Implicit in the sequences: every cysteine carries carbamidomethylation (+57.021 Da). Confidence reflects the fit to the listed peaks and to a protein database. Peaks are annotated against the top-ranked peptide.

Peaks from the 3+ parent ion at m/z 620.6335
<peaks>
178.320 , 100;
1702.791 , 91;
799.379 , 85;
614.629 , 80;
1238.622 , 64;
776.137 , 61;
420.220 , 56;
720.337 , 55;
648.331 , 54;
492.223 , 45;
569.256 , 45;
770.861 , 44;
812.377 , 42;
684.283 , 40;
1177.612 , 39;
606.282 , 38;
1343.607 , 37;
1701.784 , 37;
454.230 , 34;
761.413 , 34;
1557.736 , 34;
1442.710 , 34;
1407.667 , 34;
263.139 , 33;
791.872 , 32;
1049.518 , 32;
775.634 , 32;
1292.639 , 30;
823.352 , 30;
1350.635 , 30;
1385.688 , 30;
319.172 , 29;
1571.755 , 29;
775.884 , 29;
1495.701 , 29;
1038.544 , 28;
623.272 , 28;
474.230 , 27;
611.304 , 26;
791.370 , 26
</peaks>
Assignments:
* 263.139 = b2
* 454.230 = c4
* 492.223 = y4
* 569.256 = c5
* 611.304 = b11^2
* 614.629 = precursor-H2O^3
* 623.272 = z5
* 684.283 = c6
* 791.370 = z14^2
* 791.872 = z14^2 13C
* 799.379 = y14^2
* 812.377 = c7
* 823.352 = z7
* 1038.544 = c9
* 1049.518 = z9
* 1177.612 = z10
* 1238.622 = c11
* 1292.639 = z11
* 1385.688 = c12
* 1407.667 = z12
* 1442.710 = c13
* 1495.701 = z13+H
* 1571.755 = c14
* 1701.784 = c15-H
* 1702.791 = c15
Sequence: VYSSDDKLIAEFGEMR
Estimated confidence: very strong
Formula: C81H126N20O28S
Precursor error: +0.8 ppm
Intensity explained: 61%
Bond coverage: 11 of 15
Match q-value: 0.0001
Measured neutral mass: 1858.879 Da
Order taken from the database: V1-Y2, A10-E11

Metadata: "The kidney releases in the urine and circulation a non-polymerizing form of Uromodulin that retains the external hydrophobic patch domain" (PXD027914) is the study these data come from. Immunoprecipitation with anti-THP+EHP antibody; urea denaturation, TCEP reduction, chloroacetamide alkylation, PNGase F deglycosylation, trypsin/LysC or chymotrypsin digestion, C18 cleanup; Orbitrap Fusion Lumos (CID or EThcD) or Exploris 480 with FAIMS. Experimental condition: organism: Homo sapiens; method: Orbitrap Fusion Lumos, trypsin digest, EThcD. For digestion, trypsin was used. Tandem mass spectra were obtained by EThcD.